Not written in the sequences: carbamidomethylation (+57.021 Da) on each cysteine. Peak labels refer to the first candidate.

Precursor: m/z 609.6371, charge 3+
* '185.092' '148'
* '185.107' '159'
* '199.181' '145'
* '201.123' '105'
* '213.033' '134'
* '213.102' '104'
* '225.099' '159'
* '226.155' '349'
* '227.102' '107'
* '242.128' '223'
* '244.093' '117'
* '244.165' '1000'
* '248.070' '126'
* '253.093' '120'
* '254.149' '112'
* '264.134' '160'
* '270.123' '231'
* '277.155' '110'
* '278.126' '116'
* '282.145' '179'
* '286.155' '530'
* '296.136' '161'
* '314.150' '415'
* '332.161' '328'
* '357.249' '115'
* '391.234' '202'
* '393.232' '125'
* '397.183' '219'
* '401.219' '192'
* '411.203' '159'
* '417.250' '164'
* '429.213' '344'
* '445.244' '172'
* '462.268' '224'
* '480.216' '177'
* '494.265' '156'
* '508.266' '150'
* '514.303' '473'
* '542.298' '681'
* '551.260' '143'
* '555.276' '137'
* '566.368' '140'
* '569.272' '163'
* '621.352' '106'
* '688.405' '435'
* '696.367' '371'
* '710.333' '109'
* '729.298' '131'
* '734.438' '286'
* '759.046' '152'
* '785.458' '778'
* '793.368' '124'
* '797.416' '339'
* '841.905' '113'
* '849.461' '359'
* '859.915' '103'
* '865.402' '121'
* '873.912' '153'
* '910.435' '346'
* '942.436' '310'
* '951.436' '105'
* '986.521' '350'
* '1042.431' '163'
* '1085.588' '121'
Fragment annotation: 244.165: y(2) +PK, 357.249: y(3) +L, 688.405: y(6) +PSF, 785.458: y(7) +P, 393.232: y(7)++, 710.333: b(6), 1042.431: b(9) +TAC, 226.155: y(2)-H2O, 296.136: b(5)-H2O++, 793.368: b(7)-H2O, 397.183: b(7)-H2O++, 264.134: internal PPS-H2O, 282.145: internal PPS, 314.150: internal PSF-H2O, 332.161: internal PSF, 411.203: internal AHTT, 429.213: internal PPSF, 445.244: internal PSFL, 542.298: internal PPSFL
Possible identities:
* (+42.01)-TWAAHTTACPPSFLPK	very low
Observed mass: 1825.889 Da

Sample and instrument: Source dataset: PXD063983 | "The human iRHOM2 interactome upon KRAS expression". Sample source (organism): Homo sapiens. Recorded for this sample: material: cells (anti-HA immunoprecipitate); genotype: HA-iRhom2 wild type; treatment: KRAS G12V expression; medium: DMEM high glucose with 10% FBS; extract: anti-HA pull-down, on-bead tryptic digest. The digesting enzyme was trypsin. The instrument in this experiment was Q Exactive; ions were fragmented by HCD.